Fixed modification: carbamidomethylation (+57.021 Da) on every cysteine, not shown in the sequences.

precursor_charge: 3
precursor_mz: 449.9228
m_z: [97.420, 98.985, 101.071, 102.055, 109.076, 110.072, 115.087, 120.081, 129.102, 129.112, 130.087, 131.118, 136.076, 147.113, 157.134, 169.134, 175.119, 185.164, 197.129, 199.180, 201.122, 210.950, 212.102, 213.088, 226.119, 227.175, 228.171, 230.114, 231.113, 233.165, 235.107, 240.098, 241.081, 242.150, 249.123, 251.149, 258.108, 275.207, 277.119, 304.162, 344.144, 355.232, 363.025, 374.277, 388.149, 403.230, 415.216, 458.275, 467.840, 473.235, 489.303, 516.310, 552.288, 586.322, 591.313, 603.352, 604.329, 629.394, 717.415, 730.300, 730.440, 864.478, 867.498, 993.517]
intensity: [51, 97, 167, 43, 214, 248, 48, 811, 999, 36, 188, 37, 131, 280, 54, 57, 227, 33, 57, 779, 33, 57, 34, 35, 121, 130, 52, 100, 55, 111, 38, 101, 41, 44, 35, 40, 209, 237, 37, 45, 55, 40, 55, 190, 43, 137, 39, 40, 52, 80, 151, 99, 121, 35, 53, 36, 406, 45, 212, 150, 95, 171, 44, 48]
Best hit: LIQQ(deam)FIDDVKK
ID confidence: good
Mods: deamidation on Q4; Intensity explained: 65%; Stretches of unproven order: none
Explained peaks:
  129.10 y1-18
  120.08 Imm-F
  199.18 a2
  604.33 y5
  147.11 y1
  275.21 y2
  717.42 y6
  258.11 int(QQ(deam))
  374.28 y3
  130.09 y1-17
  864.48 y7
  101.07 Imm-Q
  489.30 y4
  227.18 b2
  552.29 y9-18^2
  230.11 int(QQ(deam)-28)
  344.14 int(IDD)
  228.17 int(VK)
  993.52 y8
  242.15 int(IQ)
  355.23 b3
  277.12 int(Q(deam)F)
  249.12 int(Q(deam)F-28)
  586.32 y5-18

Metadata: The biological source of the sample is Xenopus tropicalis. Conditions of this sample: material: whole embryo lysate, soluble fraction; genotype: wild type; treatment: uninjected control; time: stage 10. Spectra from LTQ Orbitrap Elite.